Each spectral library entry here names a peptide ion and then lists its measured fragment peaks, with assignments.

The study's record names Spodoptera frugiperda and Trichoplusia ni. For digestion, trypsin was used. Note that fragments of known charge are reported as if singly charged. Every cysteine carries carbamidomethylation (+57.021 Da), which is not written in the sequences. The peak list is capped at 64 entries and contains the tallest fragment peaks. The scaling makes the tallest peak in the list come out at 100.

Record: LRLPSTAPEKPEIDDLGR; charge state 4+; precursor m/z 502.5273
mz 157.134 intens 100
mz 129.102 intens 98
mz 914.457 intens 75 = y(8)
mz 521.227 intens 66
mz 175.119 intens 60 = y(1)
mz 185.129 intens 46
mz 634.312 intens 44
mz 747.397 intens 44
mz 345.224 intens 41 = y(3)
mz 407.192 intens 40
mz 212.103 intens 38
mz 478.229 intens 35
mz 227.102 intens 35
mz 199.108 intens 33
mz 720.354 intens 32
mz 650.398 intens 27 = b(6)-H2O
mz 240.134 intens 27
mz 240.097 intens 26
mz 183.149 intens 25
mz 335.149 intens 25
mz 136.076 intens 25
mz 253.166 intens 23 = b(2)-NH3
mz 819.423 intens 23
mz 383.276 intens 22 = b(3)
mz 607.271 intens 21
mz 460.252 intens 21 = y(4)
mz 185.165 intens 21
mz 986.488 intens 21
mz 120.081 intens 20
mz 270.192 intens 19 = b(2)
mz 147.113 intens 18
mz 110.072 intens 18
mz 173.128 intens 18
mz 318.122 intens 17
mz 549.352 intens 16 = b(5)-H2O
mz 213.160 intens 15
mz 159.091 intens 15
mz 575.279 intens 15 = y(5)
mz 244.129 intens 15
mz 243.133 intens 14
mz 589.260 intens 13
mz 668.409 intens 13 = b(6)
mz 158.092 intens 12 = y(1)-NH3
mz 353.182 intens 12
mz 130.086 intens 11
mz 688.361 intens 11 = y(6)
mz 230.113 intens 11
mz 201.124 intens 11
mz 813.427 intens 11
mz 203.103 intens 11
mz 215.138 intens 10
mz 241.081 intens 10
mz 640.415 intens 10 = a(6)
mz 195.076 intens 10
mz 213.086 intens 10
mz 211.144 intens 9
mz 319.199 intens 9
mz 199.181 intens 9
mz 232.140 intens 9 = y(2)
mz 314.170 intens 9
mz 354.164 intens 8
mz 675.430 intens 8
mz 711.449 intens 8
mz 231.097 intens 7
Confidence in the match: 0.99